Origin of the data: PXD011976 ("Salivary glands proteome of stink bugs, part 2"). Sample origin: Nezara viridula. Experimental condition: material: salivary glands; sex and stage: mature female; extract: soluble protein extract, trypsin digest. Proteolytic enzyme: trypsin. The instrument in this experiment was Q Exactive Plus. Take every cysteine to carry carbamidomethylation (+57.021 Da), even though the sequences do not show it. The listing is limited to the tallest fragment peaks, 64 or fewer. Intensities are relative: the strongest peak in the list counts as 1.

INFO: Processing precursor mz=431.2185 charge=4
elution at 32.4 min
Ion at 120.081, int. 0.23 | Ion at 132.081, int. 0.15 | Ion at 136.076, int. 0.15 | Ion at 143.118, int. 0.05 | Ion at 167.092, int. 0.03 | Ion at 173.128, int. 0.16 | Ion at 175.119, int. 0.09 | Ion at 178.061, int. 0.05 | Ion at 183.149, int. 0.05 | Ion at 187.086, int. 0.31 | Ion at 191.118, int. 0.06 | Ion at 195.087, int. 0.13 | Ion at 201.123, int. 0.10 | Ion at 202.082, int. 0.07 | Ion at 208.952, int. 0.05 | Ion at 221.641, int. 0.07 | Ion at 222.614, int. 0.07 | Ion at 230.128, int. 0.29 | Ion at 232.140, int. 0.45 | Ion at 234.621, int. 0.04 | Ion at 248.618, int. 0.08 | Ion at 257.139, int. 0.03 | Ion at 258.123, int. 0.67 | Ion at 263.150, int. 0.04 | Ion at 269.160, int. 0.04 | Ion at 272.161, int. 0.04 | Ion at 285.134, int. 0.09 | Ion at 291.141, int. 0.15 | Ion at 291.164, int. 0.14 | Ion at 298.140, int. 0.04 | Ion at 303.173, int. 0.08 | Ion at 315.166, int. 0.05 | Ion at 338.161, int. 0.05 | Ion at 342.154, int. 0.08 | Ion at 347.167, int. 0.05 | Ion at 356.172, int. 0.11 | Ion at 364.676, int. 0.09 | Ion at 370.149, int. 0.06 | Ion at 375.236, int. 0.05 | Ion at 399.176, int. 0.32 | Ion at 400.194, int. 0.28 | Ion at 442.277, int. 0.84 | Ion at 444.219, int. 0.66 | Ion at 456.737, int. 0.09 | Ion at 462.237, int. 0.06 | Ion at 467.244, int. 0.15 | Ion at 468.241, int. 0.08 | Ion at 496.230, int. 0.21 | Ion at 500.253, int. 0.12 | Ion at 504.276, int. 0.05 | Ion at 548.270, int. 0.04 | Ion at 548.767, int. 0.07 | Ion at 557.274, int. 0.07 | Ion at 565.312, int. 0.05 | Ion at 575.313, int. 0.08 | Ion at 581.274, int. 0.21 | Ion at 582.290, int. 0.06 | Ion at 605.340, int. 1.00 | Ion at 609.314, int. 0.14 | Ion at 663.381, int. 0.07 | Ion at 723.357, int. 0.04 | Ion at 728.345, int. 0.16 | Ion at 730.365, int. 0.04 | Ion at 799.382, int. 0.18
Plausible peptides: {"GHFGPINSLAFHPDGR": "almost certain, 99%"}
Modifications: none
Formula: C78H112N24O21
Matched intensity: 50%
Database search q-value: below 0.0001
From protein: Eukaryotic translation initiation factor 3 subunit I (NEZAVI_LOCUS1884, A0A9P0E2W8)
Observed mass: 1720.845 Da
Order taken from the database: G1-H2
Explained peaks:
Ion at 120.081, int. 0.23 [imm F] | Ion at 132.081, int. 0.15 [unknown] | Ion at 136.076, int. 0.15 [unknown] | Ion at 143.118, int. 0.05 [unknown] | Ion at 167.092, int. 0.03 [a2] | Ion at 173.128, int. 0.16 [SL-CO internal] | Ion at 175.119, int. 0.09 [y1] | Ion at 178.061, int. 0.05 [unknown] | Ion at 183.149, int. 0.05 [unknown] | Ion at 187.086, int. 0.31 [unknown] | Ion at 191.118, int. 0.06 [unknown] | Ion at 195.087, int. 0.13 [b2] | Ion at 201.123, int. 0.10 [SL internal] | Ion at 202.082, int. 0.07 [NS internal] | Ion at 208.952, int. 0.05 [unknown] | Ion at 221.641, int. 0.07 [unknown] | Ion at 222.614, int. 0.07 [y4++] | Ion at 230.128, int. 0.29 [unknown] | Ion at 232.140, int. 0.45 [y2] | Ion at 234.621, int. 0.04 [unknown] | Ion at 248.618, int. 0.08 [b5++] | Ion at 257.139, int. 0.03 [HF-CO internal] | Ion at 258.123, int. 0.67 [unknown] | Ion at 263.150, int. 0.04 [unknown] | Ion at 269.160, int. 0.04 [unknown] | Ion at 272.161, int. 0.04 [SLA internal] | Ion at 285.134, int. 0.09 [HF internal] | Ion at 291.141, int. 0.15 [y5++] | Ion at 291.164, int. 0.14 [unknown] | Ion at 298.140, int. 0.04 [unknown] | Ion at 303.173, int. 0.08 [unknown] | Ion at 315.166, int. 0.05 [INS internal] | Ion at 338.161, int. 0.05 [unknown] | Ion at 342.154, int. 0.08 [b3] | Ion at 347.167, int. 0.05 [y3] | Ion at 356.172, int. 0.11 [AFH internal] | Ion at 364.676, int. 0.09 [y6++] | Ion at 370.149, int. 0.06 [unknown] | Ion at 375.236, int. 0.05 [unknown] | Ion at 399.176, int. 0.32 [b4] | Ion at 400.194, int. 0.28 [y7++] | Ion at 442.277, int. 0.84 [unknown] | Ion at 444.219, int. 0.66 [y4] | Ion at 456.737, int. 0.09 [y8++] | Ion at 462.237, int. 0.06 [b9++] | Ion at 467.244, int. 0.15 [unknown] | Ion at 468.241, int. 0.08 [unknown] | Ion at 496.230, int. 0.21 [b5] | Ion at 500.253, int. 0.12 [y9++] | Ion at 504.276, int. 0.05 [unknown] | Ion at 548.270, int. 0.04 [y10-H2O++] | Ion at 548.767, int. 0.07 [y10-NH3++] | Ion at 557.274, int. 0.07 [y10++] | Ion at 565.312, int. 0.05 [unknown] | Ion at 575.313, int. 0.08 [unknown] | Ion at 581.274, int. 0.21 [y5] | Ion at 582.290, int. 0.06 [unknown] | Ion at 605.340, int. 1.00 [unknown] | Ion at 609.314, int. 0.14 [b6] | Ion at 663.381, int. 0.07 [unknown] | Ion at 723.357, int. 0.04 [b7] | Ion at 728.345, int. 0.16 [y6] | Ion at 730.365, int. 0.04 [unknown] | Ion at 799.382, int. 0.18 [y7]